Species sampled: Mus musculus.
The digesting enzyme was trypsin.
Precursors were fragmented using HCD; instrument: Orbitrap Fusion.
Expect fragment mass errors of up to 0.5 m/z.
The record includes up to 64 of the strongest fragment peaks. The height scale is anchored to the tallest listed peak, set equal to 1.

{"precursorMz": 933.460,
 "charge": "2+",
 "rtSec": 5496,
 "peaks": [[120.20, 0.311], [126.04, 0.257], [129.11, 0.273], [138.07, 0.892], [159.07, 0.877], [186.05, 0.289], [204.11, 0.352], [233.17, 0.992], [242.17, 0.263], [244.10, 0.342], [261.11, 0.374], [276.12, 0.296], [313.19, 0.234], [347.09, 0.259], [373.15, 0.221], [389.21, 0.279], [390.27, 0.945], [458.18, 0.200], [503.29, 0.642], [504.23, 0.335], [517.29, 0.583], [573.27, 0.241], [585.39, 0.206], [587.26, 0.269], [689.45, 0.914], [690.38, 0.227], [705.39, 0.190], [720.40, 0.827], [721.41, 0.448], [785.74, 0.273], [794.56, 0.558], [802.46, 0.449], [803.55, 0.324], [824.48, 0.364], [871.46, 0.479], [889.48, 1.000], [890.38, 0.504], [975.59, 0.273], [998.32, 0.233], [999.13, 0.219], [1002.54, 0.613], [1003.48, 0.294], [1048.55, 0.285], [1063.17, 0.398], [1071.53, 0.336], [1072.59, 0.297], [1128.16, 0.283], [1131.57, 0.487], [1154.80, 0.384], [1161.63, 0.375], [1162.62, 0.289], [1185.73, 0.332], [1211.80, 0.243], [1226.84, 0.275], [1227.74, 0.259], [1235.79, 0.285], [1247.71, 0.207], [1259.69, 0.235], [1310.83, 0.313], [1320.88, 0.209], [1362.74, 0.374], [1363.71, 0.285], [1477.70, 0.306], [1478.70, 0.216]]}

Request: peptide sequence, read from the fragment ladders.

The precursor at m/z 933.460 with charge 2+ has a neutral mass of 1864.905 Da.

From a start of water plus a proton (19.018), the y ions read from the C-terminal end:
y2 276.12: +257.10 = a mass that would fit A + W, or E + K/Q, or R + T
y3 390.27: +114.15 = N
y4 503.29: +113.02 = L/I
y5 689.45: +186.16 = W
y6 802.46: +113.01 = L/I
y7 889.48: +87.02 = S
y8 1002.54: +113.06 = L/I
y9 1131.57: +129.03 = E
y10 1259.69: +128.12 = K/Q
y11 1362.74: +103.05 = C
y12 1477.70: +114.96 = D
From the last y ion up to MH+: 388.21 = a gap that this step does not resolve

b ladder, read from the N-terminal end, beginning with a proton (1.007):
b2 261.11: +260.10 = a mass that would fit E + M, or F + L/I, or L/I + M(+15.99), or P + Y
b3 389.21: +128.10 = K/Q

Partial sequence: <260.10>(K/Q)DC(K/Q)ELSLWLN<257.10>. Leu and Ile weigh the same, so both are written L.

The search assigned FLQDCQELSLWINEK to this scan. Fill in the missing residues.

260.10 = FL (calculated 260.152)
257.10 = EK (calculated 257.138)
The peptide's calculated mass is 1864.903 Da.

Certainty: confident, 99%
Fragment annotation: y(1)-H2O 129.11, Imm-W 159.07, a(2) 233.17, b(2) 261.11, y(2) 276.12, y(3)-NH3 373.15, b(3) 389.21, y(3) 390.27, y(4) 503.29, y(5) 689.45, y(5) isotope 690.38, y(6) 802.46, y(7) 889.48, y(7) isotope 890.38, y(8) 1002.54, y(8) isotope 1003.48, y(9) 1131.57, y(10) 1259.69, y(11) 1362.74, y(12) 1477.70, y(12) isotope 1478.70